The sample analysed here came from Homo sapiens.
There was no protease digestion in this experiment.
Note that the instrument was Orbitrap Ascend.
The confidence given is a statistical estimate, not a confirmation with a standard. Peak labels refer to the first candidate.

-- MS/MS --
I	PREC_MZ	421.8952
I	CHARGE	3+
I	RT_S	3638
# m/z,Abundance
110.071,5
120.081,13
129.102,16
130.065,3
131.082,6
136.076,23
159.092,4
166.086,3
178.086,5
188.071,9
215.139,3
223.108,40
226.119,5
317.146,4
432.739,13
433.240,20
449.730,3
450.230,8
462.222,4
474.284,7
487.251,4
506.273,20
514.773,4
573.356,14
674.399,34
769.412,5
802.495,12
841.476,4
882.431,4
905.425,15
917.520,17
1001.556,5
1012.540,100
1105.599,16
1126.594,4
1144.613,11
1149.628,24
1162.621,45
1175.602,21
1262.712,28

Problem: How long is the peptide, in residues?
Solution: Number of residues: 11.

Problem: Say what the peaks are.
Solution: y3 +RLW = 474.28, y4 +V = 573.36, y5 +T = 674.40, y6 +K = 802.50, y7 +D = 917.52, y9 +ST = 1105.60, y10 +G = 1162.62, y10-H2O = 1144.61, a2 = 131.08, W immonium = 159.09

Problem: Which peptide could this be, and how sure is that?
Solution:
1) TGSTDKTVRLW - 0.99

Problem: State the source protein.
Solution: TAF5-like RNA polymerase II p300/CBP-associated factor-associated factor 65 kDa subunit 5L (TAF5L, O75529), residues 443 to 453.

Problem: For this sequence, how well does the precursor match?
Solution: The computed m/z is 421.8946; the error is therefore +1.5 ppm.

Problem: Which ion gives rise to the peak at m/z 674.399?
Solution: The peak at m/z 674.399 belongs to y5, i.e. the last 5 residues (TVRLW), charge 1+.